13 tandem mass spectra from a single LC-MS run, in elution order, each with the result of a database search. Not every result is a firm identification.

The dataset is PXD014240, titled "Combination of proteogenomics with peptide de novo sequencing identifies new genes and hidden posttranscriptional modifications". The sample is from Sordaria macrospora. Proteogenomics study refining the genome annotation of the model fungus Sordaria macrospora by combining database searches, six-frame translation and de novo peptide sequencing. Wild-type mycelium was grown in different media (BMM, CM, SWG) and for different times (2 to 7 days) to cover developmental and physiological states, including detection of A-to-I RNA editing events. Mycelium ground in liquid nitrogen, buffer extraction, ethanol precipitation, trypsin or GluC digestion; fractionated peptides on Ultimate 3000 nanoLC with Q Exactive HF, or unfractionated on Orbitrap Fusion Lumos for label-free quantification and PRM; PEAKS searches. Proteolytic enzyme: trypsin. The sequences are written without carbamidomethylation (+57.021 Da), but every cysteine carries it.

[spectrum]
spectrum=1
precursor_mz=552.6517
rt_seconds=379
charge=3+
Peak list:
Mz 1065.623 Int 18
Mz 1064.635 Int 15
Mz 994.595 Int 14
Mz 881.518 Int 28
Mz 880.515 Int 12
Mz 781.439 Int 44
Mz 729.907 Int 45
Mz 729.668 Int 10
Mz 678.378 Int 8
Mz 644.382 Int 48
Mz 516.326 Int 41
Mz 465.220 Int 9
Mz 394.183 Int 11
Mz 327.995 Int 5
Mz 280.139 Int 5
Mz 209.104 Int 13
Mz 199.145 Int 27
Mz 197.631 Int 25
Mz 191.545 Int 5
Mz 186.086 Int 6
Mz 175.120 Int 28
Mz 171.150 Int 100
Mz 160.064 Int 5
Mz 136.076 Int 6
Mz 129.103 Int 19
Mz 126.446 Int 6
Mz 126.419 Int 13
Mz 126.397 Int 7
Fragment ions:
ion	m/z
y1 +R	175.120
y5	516.326
y6 +Q	644.382
y7 +H	781.439
y8 +V	880.515
y10 +AI	1064.635
b2 +VV	199.145
a2	171.150
internal GQ	186.086
internal AH	209.104
internal AHA	280.139
internal GQAH	394.183
Best hit: VVGQAHAIVHQGGVKR (90%)

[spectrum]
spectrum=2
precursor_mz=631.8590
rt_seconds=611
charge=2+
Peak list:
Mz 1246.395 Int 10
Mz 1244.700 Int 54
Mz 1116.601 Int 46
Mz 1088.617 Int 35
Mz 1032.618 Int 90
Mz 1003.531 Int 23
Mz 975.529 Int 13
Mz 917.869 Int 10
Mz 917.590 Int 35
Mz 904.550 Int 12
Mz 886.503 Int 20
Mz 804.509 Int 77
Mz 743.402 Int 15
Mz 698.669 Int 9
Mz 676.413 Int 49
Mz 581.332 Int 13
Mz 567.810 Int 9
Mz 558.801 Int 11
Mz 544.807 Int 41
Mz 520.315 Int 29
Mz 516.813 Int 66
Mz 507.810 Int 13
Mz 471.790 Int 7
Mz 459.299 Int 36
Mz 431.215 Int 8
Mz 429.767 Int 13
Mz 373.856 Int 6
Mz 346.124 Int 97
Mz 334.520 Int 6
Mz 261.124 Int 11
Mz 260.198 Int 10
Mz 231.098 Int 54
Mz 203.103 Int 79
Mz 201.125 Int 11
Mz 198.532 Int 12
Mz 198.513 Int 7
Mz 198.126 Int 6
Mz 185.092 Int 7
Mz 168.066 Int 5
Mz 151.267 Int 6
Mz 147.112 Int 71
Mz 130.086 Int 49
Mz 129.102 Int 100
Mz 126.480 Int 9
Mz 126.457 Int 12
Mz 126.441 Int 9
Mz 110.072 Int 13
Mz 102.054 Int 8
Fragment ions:
ion	m/z
y1 +K	147.112
y2 +I	260.198
y4 +PY	520.315
y5 +R	676.413
y6 +K	804.509
y7 +I	917.590
y7^2	459.299
y8 +D	1032.618
y8^2	516.813
y9^2 +E	581.332
b2 +TE	231.098
b3 +D	346.124
b6 +IKR	743.402
b8 +PY	1003.531
b9 +I	1116.601
b9^2	558.801
y1-H2O	129.102
y1-NH3	130.086
y8-H2O^2	507.810
a2	203.103
a8	975.529
internal PY	261.124
E immonium	102.054
Best hit: TEDIKRPYIK (99%)

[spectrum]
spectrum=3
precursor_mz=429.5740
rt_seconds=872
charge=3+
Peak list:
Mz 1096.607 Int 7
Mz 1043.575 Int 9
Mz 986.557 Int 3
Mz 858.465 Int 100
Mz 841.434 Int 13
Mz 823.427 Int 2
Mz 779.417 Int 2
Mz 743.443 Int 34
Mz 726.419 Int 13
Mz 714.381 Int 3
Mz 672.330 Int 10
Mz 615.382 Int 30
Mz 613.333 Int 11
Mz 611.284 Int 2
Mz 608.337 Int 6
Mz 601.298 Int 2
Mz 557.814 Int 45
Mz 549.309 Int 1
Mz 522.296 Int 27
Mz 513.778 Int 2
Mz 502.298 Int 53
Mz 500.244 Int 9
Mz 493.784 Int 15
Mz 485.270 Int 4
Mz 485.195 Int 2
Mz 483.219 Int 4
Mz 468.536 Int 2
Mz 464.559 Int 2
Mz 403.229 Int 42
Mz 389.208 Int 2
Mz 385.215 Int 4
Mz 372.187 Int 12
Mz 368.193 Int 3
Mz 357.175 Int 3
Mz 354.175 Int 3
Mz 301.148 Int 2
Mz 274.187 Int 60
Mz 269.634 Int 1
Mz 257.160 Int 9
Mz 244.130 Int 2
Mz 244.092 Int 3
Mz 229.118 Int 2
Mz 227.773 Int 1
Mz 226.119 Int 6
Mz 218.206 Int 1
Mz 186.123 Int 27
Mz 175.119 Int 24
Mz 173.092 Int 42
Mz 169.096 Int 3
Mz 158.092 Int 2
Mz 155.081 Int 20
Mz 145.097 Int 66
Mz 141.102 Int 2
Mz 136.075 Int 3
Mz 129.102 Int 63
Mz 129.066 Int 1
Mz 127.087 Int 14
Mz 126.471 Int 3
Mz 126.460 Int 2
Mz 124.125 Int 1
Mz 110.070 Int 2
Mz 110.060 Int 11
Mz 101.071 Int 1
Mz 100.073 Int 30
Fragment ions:
ion	m/z
y1 +R	175.119
y2 +V	274.187
y3 +E	403.229
y4 +V	502.298
y5 +L	615.382
y6 +Q	743.443
y7 +D	858.465
y8 +K	986.557
y8^2	493.784
y9 +G	1043.575
y9^2	522.296
y10^2 +A	557.814
y11^2 +T	608.337
b2 +AT	173.092
b3 +A	244.130
b4 +G	301.148
b7 +KDQ	672.330
y1-NH3	158.092
y2-NH3	257.160
y3-H2O	385.215
y4-NH3	485.270
y6-NH3	726.419
y7-NH3	841.434
y9-NH3^2	513.778
y10-H2O	1096.607
b2-H2O	155.081
b3-H2O	226.119
a2	145.097
internal AG	129.066
internal GK	186.123
internal VE	229.118
internal DQ	244.092
internal DQL	357.175
internal KDQ	372.187
Q immonium	101.071
Best hit: ATAGKDQLVEVR (99%)

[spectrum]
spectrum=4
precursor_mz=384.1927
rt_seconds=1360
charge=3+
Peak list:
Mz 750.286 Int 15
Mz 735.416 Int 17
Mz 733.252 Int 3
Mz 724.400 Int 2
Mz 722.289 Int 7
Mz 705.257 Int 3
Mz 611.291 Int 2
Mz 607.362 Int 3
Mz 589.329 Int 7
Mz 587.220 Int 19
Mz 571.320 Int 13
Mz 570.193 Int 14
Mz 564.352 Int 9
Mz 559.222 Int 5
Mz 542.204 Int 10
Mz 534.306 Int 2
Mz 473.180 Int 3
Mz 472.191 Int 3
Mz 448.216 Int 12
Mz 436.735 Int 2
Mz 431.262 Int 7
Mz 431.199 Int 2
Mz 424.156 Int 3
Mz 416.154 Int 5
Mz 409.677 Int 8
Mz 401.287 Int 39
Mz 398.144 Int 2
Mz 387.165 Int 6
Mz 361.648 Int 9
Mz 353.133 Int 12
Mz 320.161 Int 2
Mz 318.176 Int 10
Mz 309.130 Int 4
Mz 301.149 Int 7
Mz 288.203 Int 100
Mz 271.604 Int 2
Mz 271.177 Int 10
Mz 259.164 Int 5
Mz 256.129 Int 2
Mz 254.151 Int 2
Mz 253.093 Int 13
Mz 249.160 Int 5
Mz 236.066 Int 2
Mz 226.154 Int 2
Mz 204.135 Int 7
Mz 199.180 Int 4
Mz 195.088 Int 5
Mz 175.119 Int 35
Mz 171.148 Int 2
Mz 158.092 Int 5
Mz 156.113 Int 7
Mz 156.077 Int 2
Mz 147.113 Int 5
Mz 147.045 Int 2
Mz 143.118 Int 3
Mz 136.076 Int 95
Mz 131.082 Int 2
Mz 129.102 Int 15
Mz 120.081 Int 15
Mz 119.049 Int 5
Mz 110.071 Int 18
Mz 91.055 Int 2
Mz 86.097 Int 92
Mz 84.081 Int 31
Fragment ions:
ion	m/z
y1 +R	175.119
y6	735.416
y7^2 +H	436.735
b3 +YDH	416.154
y1-NH3	158.092
y5-NH3	571.320
b3-H2O	398.144
L/I immonium	86.097
H immonium	110.071
F immonium	120.081
Y immonium	136.076
Best hit: YDHFVNLSR (80%)
Likely co-fragmented peptide: KFDGIGTINGK, charge 3, m/z 383.88; its peaks: y1 147.113, y2 204.135, y3 318.176, y4 431.262, b4 448.216, y6 589.329

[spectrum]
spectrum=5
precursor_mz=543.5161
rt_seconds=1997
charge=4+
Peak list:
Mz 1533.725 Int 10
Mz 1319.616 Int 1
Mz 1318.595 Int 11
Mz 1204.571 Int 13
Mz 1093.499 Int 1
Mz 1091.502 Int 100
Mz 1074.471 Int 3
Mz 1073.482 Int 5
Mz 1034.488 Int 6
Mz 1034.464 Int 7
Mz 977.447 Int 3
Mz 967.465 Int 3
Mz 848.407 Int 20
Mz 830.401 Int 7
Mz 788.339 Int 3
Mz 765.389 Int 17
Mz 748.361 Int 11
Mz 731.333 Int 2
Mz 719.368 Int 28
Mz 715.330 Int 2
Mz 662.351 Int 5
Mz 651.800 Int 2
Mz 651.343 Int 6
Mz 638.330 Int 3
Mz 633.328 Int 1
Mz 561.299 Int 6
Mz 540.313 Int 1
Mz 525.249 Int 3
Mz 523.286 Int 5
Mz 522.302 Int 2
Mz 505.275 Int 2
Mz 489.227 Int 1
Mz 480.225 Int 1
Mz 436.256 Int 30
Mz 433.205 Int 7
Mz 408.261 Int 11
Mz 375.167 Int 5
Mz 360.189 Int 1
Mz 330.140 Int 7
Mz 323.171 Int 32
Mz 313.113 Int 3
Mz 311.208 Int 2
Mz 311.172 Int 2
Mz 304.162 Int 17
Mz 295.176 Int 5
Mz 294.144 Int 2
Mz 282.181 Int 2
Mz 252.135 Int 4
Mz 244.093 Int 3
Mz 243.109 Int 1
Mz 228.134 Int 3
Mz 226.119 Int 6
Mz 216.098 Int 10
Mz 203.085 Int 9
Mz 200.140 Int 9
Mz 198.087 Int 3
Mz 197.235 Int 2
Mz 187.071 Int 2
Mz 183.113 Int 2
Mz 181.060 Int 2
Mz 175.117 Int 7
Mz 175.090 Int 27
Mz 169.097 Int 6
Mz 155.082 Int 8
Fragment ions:
ion	m/z
y1 +R	175.117
y2 +E	304.162
y3 +E	433.205
y4 +K	561.299
y5 +T	662.351
y6 +G	719.368
y6^2	360.189
y7 +E	848.407
y8 +E	977.447
y8^2	489.227
y9 +G	1034.464
y10 +G	1091.502
y11 +I	1204.571
y14 +SQN	1533.725
b2 +AM	203.085
b6	525.249
b7 +I	638.330
b10 +SQN	967.465
y7-H2O	830.401
y8-H2O^2	480.225
y10-H2O	1073.482
y10-NH3	1074.471
y13-NH3^2	715.330
a2	175.090
internal PG	155.082
internal PA	169.097
internal GE	187.071
internal SQ-H2O	198.087
internal NI-CO	200.140
internal SQ	216.098
internal GPA	226.119
internal NI	228.134
internal QN	243.109
internal GGE	244.093
internal PGP	252.135
internal PAI	282.181
internal PGPA	323.171
internal SQN	330.140
internal PGPAI	436.256
internal PGPAIS	523.286
Best hit: AMPGPAISQNIGGEEGTKEER (99%)

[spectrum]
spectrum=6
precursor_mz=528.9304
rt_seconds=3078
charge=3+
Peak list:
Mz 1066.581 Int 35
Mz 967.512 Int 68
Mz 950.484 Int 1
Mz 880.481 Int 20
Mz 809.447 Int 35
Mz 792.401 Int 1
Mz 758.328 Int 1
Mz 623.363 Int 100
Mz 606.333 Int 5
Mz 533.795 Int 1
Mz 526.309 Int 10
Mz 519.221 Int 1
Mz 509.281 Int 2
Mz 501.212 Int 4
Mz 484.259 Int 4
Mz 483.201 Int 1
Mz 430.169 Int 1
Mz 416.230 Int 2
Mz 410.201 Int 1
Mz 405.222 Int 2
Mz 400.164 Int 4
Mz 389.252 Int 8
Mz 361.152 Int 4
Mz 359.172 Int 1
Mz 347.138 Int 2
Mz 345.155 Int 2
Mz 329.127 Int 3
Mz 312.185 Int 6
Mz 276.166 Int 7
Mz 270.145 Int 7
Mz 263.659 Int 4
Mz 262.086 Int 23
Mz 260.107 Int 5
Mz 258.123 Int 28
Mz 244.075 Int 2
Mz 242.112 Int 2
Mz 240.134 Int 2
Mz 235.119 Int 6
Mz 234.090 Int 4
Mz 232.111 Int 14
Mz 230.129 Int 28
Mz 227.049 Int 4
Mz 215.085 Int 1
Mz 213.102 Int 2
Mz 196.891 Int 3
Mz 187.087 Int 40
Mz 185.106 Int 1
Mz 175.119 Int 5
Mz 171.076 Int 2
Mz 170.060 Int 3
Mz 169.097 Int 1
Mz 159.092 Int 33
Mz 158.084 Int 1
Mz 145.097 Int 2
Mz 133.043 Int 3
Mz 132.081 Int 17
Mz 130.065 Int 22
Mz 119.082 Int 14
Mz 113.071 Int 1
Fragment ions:
ion	m/z
y1 +R	175.119
y2 +T	276.166
y3 +I	389.252
y4 +H	526.309
y4^2	263.659
y5 +P	623.363
y5^2	312.185
y6 +W	809.447
y6^2	405.222
y7 +A	880.481
y8 +S	967.512
y8^2	484.259
y9 +V	1066.581
y9^2	533.795
b2 +AW	258.123
b3 +T	359.172
y4-NH3	509.281
y5-NH3	606.333
y8-NH3	950.484
b7-H2O	758.328
a2	230.129
internal CV-CO	232.111
internal TC-CO	234.090
internal PH	235.119
internal TC-H2O	244.075
internal CV	260.107
internal TC	262.086
internal CVS-H2O	329.127
internal SAW	345.155
internal CVS	347.138
internal TCV	361.152
C(cam) immonium	133.043
W immonium	159.092
Best hit: AWTCVSAWPHITR (99%)

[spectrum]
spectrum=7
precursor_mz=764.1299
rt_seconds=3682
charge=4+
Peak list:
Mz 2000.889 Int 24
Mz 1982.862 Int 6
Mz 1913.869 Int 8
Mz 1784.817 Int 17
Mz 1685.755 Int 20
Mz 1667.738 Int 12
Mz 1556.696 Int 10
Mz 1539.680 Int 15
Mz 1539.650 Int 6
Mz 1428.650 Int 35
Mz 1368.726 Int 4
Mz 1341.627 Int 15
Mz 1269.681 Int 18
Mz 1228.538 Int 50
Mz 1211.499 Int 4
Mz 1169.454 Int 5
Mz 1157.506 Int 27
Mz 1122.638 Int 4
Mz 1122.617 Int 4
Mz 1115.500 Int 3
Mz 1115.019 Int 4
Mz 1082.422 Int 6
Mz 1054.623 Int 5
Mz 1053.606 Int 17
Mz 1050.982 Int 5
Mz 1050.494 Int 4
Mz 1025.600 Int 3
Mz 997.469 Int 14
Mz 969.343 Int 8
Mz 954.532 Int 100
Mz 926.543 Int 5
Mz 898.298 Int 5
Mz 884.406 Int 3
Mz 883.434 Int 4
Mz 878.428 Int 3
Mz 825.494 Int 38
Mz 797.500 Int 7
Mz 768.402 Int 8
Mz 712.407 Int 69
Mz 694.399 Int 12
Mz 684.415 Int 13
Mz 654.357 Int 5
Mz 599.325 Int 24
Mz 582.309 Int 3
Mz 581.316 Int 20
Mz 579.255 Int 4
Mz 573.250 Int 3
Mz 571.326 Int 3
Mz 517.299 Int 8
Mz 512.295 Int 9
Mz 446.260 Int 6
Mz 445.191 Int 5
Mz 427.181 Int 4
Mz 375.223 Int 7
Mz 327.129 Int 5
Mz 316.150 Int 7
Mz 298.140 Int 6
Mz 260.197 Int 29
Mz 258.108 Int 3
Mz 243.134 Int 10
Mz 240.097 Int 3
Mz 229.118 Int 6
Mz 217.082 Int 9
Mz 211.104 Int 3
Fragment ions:
ion	m/z
y2 +LK	260.197
y3 +D	375.223
y4 +A	446.260
y5 +A	517.299
y6 +H	654.357
y7 +N	768.402
y8 +D	883.434
y9 +N	997.469
y10 +C	1157.506
y10^2	579.255
y11 +A	1228.538
y12 +L	1341.627
y13 +S	1428.650
y14 +Q	1556.696
y15 +E	1685.755
y16 +V	1784.817
y17 +E	1913.869
y18 +S	2000.889
y19^2 +V	1050.494
y20^2 +E	1115.019
b5	512.295
b6 +S	599.325
b7 +L	712.407
b8 +L	825.494
b9 +E	954.532
b10 +V	1053.606
b12 +SE	1269.681
b13 +V	1368.726
y11-NH3	1211.499
y14-NH3	1539.680
y15-H2O	1667.738
y16-NH3^2	884.406
y18-H2O	1982.862
b6-H2O	581.316
b6-NH3	582.309
b7-H2O	694.399
b11-H2O	1122.617
a7	684.415
a8	797.500
a9	926.543
internal SE	217.082
internal EV	229.118
internal EQ-H2O	240.097
internal LE	243.134
internal EQ	258.108
internal EVS-H2O	298.140
internal EVS	316.150
internal EVSE	445.191
Best hit: RVGAQSLLEVSEVEQSLACNDNHAADLK (99%)

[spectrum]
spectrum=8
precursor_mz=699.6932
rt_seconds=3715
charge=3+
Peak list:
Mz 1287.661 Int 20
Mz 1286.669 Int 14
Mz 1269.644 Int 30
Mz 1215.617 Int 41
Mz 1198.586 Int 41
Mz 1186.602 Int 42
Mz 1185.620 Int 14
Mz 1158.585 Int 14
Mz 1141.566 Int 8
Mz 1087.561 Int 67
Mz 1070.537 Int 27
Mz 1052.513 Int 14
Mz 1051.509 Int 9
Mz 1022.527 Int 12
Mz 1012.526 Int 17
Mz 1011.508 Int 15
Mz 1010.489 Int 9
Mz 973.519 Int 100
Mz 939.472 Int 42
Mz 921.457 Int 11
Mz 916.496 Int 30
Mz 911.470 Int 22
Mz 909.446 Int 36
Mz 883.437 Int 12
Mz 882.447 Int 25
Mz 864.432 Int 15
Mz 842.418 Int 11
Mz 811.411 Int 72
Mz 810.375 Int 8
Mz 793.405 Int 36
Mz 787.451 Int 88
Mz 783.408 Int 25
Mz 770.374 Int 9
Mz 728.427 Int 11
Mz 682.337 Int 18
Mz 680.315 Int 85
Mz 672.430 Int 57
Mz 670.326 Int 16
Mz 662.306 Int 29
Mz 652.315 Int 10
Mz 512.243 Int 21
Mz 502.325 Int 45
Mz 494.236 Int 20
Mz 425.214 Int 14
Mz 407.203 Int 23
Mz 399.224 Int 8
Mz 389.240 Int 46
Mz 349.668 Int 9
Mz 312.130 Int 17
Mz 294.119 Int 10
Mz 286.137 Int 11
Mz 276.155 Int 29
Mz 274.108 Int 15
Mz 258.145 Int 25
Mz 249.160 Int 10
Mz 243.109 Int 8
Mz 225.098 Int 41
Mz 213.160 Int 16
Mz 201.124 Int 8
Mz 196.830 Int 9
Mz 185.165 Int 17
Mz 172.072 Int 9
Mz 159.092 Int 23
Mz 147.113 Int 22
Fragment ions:
ion	m/z
y1 +K	147.113
y2 +E	276.155
y3 +L	389.240
y4 +L	502.325
y6 +GL	672.430
y7 +D	787.451
y8 +E	916.496
y9 +G	973.519
y10 +N	1087.561
y11 +A	1158.585
y12 +G	1215.617
y13 +A	1286.669
y15^2 +WI	793.405
b2 +SH	225.098
b3 +S	312.130
b4 +I	425.214
b5 +S	512.243
b6^2 +W	349.668
b7 +I	811.411
b8 +A	882.447
b9 +G	939.472
b18^2	911.470
y2-H2O	258.145
y10-NH3	1070.537
y11-NH3	1141.566
y12-NH3	1198.586
y13-NH3	1269.644
b3-H2O	294.119
b4-H2O	407.203
b5-H2O	494.236
b6-H2O	680.315
b8-H2O	864.432
b9-H2O	921.457
internal NG	172.072
internal SI	201.124
internal GAN	243.109
internal DGL	286.137
internal DGLL	399.224
W immonium	159.092
y13 13C	1287.661
Best hit: SHSISWIAGANGEDGLLLEK (99%)

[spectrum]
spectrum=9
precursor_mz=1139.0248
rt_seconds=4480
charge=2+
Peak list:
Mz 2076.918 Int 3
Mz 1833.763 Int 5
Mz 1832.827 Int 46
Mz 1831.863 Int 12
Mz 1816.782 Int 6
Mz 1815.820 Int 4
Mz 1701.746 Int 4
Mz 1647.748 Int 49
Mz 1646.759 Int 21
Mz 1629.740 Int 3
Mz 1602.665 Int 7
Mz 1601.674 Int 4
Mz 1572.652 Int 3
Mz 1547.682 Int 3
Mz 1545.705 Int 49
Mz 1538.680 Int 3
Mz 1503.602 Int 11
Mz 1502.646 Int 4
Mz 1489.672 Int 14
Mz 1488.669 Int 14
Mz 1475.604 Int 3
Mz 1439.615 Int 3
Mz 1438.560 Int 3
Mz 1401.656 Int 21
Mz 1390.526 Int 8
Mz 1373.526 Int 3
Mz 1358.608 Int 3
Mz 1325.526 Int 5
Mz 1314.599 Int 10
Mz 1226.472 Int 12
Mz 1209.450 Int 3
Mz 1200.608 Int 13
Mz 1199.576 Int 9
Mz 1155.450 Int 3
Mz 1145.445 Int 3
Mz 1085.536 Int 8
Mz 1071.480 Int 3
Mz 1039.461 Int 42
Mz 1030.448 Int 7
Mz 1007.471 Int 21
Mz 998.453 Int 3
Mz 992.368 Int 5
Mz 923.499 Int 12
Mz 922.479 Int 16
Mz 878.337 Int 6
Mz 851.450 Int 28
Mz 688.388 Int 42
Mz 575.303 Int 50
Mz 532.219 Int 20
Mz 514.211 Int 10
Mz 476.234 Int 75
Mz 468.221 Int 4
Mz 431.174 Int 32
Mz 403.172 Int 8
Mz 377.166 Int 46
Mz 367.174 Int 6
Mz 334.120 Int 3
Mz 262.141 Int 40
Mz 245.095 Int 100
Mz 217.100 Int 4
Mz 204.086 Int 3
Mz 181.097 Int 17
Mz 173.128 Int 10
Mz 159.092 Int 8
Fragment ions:
ion	m/z
y2 +DK	262.141
y3 +D	377.166
y4 +V	476.234
y5 +V	575.303
y6 +L	688.388
y7 +Y	851.450
y8 +A	922.479
y9 +Y	1085.536
y10 +N	1199.576
y11 +D	1314.599
y12 +S	1401.656
y13 +S	1488.669
y14 +G	1545.705
y15 +T	1646.759
y16 +W	1832.827
y18 +PM[+15.9949]	2076.918
y15-NH3	1629.740
y16-NH3	1815.820
y18-NH3^2	1030.448
b14-NH3	1572.652
a2	173.128
internal PM[+15.9949]-CO	217.100
internal PM[+15.9949]	245.095
internal M[+15.9949]W	334.120
internal PM[+15.9949]W	431.174
internal PM[+15.9949]WT	532.219
W immonium	159.092
y13 13C	1489.672
Best hit: SIPM[+15.9949]WTGSSDNYAYLVVDDK (99%)

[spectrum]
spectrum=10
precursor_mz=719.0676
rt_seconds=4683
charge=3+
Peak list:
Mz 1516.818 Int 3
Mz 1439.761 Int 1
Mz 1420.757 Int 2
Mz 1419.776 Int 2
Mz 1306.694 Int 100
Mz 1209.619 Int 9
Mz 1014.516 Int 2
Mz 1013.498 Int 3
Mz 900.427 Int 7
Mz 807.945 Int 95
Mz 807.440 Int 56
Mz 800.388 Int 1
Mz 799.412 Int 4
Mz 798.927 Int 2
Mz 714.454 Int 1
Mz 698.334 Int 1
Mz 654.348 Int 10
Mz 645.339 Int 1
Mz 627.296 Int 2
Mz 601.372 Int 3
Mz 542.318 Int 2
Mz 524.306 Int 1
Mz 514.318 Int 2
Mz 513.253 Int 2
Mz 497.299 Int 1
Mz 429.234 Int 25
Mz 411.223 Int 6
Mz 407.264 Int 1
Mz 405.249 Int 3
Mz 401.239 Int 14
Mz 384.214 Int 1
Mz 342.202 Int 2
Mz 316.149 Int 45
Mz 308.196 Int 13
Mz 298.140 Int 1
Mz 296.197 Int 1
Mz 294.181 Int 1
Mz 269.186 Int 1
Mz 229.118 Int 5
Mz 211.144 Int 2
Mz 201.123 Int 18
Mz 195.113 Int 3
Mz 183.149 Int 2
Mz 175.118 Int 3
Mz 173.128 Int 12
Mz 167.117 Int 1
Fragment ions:
ion	m/z
y1 +R	175.118
y5	513.253
y6 +N	627.296
y7 +A	698.334
y9 +TT	900.427
y12 +PVI	1209.619
y13 +P	1306.694
y14 +I	1419.776
y15 +P	1516.818
y16^2 +P	807.440
b2 +SI	201.123
b3 +D	316.149
b4 +I	429.234
b5 +I	542.318
y13-NH3^2	645.339
y16-NH3^2	798.927
b3-H2O	298.140
b4-H2O	411.223
b5-H2O	524.306
a2	173.128
a4	401.239
internal PP-CO	167.117
internal IP-CO	183.149
internal PP	195.113
internal IP	211.144
internal ID	229.118
internal PPV	294.181
internal IPP	308.196
internal IDI	342.202
internal PPIP	405.249
internal IPPV	407.264
internal PPIPPV	601.372
y16^2 13C	807.945
Best hit: SIDIIPPIPPVITTANGGSHR (99%)

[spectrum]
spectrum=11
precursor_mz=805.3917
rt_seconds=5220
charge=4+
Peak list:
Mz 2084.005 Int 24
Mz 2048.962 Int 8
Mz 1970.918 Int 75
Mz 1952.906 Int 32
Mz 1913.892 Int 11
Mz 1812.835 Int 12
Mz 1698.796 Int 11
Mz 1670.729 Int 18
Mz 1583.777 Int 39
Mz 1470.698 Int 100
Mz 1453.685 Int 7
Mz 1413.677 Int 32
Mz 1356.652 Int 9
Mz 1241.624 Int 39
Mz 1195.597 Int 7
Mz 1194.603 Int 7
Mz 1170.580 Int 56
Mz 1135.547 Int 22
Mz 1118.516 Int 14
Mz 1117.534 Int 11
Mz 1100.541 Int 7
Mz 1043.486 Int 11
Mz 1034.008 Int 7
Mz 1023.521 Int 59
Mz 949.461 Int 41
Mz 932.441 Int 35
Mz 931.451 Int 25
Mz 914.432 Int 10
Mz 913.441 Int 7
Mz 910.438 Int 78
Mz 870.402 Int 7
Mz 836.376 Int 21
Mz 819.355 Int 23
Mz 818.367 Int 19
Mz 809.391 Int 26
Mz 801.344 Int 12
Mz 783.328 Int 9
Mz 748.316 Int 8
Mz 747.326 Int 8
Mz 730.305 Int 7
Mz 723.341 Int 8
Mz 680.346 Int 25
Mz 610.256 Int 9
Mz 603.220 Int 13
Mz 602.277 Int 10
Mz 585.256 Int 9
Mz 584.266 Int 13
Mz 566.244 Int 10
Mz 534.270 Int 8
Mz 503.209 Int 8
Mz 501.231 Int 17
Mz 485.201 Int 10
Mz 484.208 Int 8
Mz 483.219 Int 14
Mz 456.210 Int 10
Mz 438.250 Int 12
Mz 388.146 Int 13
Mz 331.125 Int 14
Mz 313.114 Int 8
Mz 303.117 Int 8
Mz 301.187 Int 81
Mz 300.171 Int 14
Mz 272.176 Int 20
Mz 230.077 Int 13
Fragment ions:
ion	m/z
y3 +PGK	301.187
y4 +H	438.250
y6 +NQ	680.346
y7 +E	809.391
y8 +T	910.438
y9 +L	1023.521
y10 +F	1170.580
y11 +A	1241.624
y12 +D	1356.652
y13 +G	1413.677
y14 +G	1470.698
y15 +L	1583.777
y16 +D	1698.796
y17 +N	1812.835
y18 +T	1913.892
y19 +G	1970.918
y20 +I	2084.005
b5	503.209
b6 +V	602.277
b8 +YA	836.376
b9 +L	949.461
b10 +W	1135.547
b20	2048.962
y19-H2O	1952.906
b5-H2O	485.201
b6-H2O	584.266
b6-NH3	585.256
b7-H2O	747.326
b7-NH3	748.316
b8-H2O	818.367
b8-NH3	819.355
b9-H2O	931.451
b9-NH3	932.441
b10-H2O	1117.534
b10-NH3	1118.516
internal DN	230.077
internal LW-CO	272.176
internal LW	300.171
internal DNT-H2O	313.114
internal DNT	331.125
internal GTND	388.146
internal YALW	534.270
Best hit: TADNTVYALWIGTNDLGGDAFLTENQHPGK (99%)

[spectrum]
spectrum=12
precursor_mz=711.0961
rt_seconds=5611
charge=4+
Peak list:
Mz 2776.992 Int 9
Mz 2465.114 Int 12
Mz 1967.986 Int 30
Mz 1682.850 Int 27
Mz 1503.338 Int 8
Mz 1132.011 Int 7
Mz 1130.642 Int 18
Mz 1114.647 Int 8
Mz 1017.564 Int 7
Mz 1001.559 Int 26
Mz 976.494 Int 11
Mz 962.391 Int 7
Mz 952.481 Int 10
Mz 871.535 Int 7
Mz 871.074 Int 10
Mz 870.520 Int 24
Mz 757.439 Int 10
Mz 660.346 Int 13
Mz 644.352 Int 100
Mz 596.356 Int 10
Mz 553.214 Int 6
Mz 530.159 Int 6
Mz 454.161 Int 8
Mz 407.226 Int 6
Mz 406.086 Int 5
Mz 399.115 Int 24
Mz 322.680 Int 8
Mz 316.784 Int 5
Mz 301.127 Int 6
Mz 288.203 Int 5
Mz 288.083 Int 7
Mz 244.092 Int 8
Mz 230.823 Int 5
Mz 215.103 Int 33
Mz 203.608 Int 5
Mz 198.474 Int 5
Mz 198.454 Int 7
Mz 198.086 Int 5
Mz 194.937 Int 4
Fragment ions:
ion	m/z
y2 +LR	288.203
y5 +PQM	644.352
y5^2	322.680
y6 +L	757.439
y7 +L	870.520
y8 +M	1001.559
y9 +L	1114.647
y15^2	976.494
b2 +DV	215.103
internal QD	244.092
internal DGD	288.083
internal YH	301.127
internal HDYH	553.214
Best hit: DVQDGDM[+15.9949]IWVHDYHLMLLPQMLR (60%) or DVQDGDMIWVHDYHLM[+15.9949]LLPQMLR (25%)
Localization is not certain.

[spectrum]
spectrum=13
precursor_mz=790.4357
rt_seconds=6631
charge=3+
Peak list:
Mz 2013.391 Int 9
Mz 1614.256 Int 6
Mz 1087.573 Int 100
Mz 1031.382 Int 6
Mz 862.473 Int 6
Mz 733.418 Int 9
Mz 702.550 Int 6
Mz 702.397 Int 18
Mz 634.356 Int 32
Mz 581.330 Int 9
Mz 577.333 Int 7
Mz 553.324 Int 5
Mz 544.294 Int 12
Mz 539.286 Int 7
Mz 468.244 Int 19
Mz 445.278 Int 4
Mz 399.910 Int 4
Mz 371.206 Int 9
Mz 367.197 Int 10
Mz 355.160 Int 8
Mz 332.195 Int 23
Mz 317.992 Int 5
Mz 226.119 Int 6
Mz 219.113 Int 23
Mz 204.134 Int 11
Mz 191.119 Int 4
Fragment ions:
ion	m/z
y2 +GK	204.134
y3 +Y	367.197
y5 +PL	577.333
y6 +G	634.356
y7 +V	733.418
y8 +E	862.473
y10 +PQ	1087.573
y10^2	544.294
b2 +AF	219.113
b3 +I	332.195
b4 +L	445.278
b6 +WA	702.397
a2	191.119
internal PQ	226.119
internal PQE	355.160
internal LWA	371.206
internal PLEQ	468.244
internal PLEQL	581.330
Best hit: AFILWAPLEQLPQEVGPLYGK (99%)